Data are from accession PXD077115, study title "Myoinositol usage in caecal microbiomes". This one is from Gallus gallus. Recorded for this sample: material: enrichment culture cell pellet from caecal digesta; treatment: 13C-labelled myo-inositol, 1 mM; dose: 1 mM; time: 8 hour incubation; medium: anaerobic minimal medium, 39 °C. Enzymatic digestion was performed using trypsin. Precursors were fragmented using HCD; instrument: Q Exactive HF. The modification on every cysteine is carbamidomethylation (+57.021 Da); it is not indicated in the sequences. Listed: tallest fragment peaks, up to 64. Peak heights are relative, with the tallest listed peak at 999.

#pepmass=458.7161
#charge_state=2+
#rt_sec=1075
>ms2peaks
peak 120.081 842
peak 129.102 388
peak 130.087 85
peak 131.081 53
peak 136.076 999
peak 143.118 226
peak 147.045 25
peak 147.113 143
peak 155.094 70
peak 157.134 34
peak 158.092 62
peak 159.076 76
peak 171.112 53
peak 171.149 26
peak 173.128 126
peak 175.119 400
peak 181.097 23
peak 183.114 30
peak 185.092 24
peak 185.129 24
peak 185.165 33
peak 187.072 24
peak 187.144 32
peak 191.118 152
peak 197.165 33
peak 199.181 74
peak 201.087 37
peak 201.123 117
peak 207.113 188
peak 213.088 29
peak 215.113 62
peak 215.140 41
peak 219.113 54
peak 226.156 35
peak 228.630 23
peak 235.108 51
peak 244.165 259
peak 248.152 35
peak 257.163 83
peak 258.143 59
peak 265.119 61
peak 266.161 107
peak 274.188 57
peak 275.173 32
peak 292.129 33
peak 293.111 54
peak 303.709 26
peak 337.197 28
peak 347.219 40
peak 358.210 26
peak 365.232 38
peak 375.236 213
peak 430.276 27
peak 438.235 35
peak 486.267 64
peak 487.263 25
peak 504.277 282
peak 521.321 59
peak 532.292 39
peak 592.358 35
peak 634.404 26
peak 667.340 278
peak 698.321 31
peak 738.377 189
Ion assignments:
120.08  imm F
129.10  y1-H2O
130.09  y1-NH3
136.08  imm Y
147.11  y1
191.12  a2
219.11  b2
257.16  y2-H2O
258.14  y2-NH3
275.17  y2
438.24  y3
698.32  y5
ID: FAEMYQK, 0.95
Backbone bonds with an ion: 4 of 6
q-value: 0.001
From protein: Annexin (ANXA7, A0A8V0ZHE1)
Location: 452-458
Species: Gallus gallus
Measured neutral mass: 915.418 Da
Order taken from the database: F1-A2, E3-M4
Likely co-fragmented peptide: HKVVGIAYETVR, 3+, precursor 457.93. Ions: y1 175.12, b2 266.16, y2 274.19, b3 365.23, y3 375.24, y4 504.28, b5 521.32, b6 634.40, y5 667.34, y6 738.38